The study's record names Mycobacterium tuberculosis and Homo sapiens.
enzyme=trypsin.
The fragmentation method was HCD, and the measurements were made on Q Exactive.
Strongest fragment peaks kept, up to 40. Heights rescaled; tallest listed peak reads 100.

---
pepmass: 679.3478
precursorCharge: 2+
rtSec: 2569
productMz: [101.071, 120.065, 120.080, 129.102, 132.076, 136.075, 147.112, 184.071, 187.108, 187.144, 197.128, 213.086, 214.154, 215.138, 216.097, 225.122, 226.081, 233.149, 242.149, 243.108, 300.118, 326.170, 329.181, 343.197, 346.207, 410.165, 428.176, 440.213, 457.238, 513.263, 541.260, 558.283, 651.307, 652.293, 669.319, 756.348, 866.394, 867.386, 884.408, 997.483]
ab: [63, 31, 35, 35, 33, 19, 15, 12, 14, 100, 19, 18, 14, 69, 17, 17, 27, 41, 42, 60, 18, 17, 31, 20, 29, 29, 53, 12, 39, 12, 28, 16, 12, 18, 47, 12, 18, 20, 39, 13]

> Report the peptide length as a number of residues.
Residue count: 12.

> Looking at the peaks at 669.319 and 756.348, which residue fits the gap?
With a residue mass of 87.032, serine (S) matches the gap of 87.029.

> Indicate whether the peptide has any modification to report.
No modifications to list.

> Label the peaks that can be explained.
- y1, 120.065
- y2, 233.149
- b2, 215.138
- b3, 329.181
- b4, 457.238
- b6, 669.319
- b7, 756.348
- b8, 884.408
- b9, 997.483
- y3-H2O, 343.197
- b2-H2O, 197.128
- b4-NH3, 440.213
- b6-H2O, 651.307
- b6-NH3, 652.293
- b8-H2O, 866.394
- b8-NH3, 867.386
- a2, 187.144
- PD internal, 213.086
- QL-CO internal, 214.154
- SQ internal, 216.097
- QL internal, 242.149
- NQ internal, 243.108
- PDS internal, 300.118
- QPDS internal, 428.176
- PDSQL internal, 541.260
- Imm-Q, 101.071

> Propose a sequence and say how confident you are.
  TLNQPDSQLQLT - 0.99

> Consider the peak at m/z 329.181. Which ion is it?
The peak at m/z 329.181 comes from b3, that is, the first 3 residues (TLN), charge 1+.